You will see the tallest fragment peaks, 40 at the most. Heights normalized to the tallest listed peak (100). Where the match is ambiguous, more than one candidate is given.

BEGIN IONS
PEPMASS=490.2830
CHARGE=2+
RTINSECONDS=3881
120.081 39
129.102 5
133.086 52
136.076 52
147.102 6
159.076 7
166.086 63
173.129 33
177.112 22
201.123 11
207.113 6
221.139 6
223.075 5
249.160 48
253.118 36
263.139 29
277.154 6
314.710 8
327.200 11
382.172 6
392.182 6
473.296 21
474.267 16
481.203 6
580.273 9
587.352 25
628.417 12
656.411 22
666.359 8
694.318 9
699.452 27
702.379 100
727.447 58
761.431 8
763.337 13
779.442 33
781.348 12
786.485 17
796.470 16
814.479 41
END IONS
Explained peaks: y_1 +F = 166.086; y_2 +S = 253.118; y_6 = 666.359; y_7 +I = 779.442; b_2 +SL = 201.123; b_6 = 656.411; b_7 +A = 727.447; b_8 +S = 814.479; y_7-H2O = 761.431; b_8-H2O = 796.470; a_2 = 173.129; a_6 = 628.417; a_7 = 699.452; a_8 = 786.485; AS internal = 159.076; immonium F = 120.081
Sequence: SLIRSVASF
Confidence: 99%
Lower-ranked matches: n/a
Formula: C44H74N12O13
Precursor error: +1.6 ppm
Share of listed intensity explained: 47%
Measured neutral mass: 978.551 Da
Stretches of unproven order: S1-L2, R4-V6

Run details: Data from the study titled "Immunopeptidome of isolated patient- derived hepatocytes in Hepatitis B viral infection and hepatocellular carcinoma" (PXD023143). Sample: Homo sapiens. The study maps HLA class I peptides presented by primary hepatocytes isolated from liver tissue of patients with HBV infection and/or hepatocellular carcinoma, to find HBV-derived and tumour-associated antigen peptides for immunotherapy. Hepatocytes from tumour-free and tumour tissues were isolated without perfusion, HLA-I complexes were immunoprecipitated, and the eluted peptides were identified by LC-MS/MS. Recorded for this sample: extract: HLA-I bound peptides (immunoprecipitation). Protease treatment was omitted before the peptides were measured. Data were collected with HCD fragmentation on Orbitrap Fusion Lumos.